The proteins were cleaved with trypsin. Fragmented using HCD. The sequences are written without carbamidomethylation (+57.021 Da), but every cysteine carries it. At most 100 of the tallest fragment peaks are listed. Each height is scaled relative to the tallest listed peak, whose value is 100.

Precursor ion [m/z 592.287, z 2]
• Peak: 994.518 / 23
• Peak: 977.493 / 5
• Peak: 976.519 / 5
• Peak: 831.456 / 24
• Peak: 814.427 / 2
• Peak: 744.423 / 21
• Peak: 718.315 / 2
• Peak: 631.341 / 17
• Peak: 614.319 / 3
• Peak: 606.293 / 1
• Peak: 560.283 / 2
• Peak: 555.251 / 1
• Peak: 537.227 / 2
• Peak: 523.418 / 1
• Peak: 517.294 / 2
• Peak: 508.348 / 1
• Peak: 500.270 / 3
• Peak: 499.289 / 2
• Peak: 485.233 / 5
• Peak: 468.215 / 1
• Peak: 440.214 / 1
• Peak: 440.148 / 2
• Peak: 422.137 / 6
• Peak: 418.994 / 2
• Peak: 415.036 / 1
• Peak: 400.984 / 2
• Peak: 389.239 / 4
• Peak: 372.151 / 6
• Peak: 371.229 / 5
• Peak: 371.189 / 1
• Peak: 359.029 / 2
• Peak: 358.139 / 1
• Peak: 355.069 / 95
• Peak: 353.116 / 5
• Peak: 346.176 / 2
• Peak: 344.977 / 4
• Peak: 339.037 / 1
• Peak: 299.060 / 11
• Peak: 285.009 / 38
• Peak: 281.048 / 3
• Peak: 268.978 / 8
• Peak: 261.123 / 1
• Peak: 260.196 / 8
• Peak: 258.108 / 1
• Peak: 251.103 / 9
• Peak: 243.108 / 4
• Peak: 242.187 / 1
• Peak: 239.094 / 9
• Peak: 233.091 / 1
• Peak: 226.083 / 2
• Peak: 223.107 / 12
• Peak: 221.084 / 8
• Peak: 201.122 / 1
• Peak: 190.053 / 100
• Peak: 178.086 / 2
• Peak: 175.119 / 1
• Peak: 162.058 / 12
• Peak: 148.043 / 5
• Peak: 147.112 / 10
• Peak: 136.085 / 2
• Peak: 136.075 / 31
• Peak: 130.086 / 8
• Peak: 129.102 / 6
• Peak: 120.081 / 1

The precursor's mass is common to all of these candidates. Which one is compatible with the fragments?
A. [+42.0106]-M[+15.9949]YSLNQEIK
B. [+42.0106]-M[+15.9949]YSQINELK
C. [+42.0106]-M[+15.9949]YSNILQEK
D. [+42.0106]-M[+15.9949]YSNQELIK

Option A.

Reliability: firm
Identified fragments:
190.053	b1
136.075	Imm-Y
831.456	y7
994.518	y8
744.423	y6
631.341	y5
223.107	internal-YS-CO
162.058	a1
147.112	y1
251.103	internal-YS
260.196	y2
130.086	y1-NH3
129.102	y1-H2O
372.151	internal-NQE
422.137	b3-H2O
371.229	y3-H2O
353.116	b2
977.493	y8-NH3
485.233	internal-LNQE
243.108	internal-NQ
389.239	y3
614.319	y5-NH3
500.270	y4-NH3
440.148	b3
517.294	y4
814.427	y7-NH3
560.283	precursor-CH4SO 2+
499.289	y4-H2O
233.091	internal-YS-H2O
371.189	internal-QEI
258.108	internal-QE
242.187	y2-H2O
201.122	internal-SL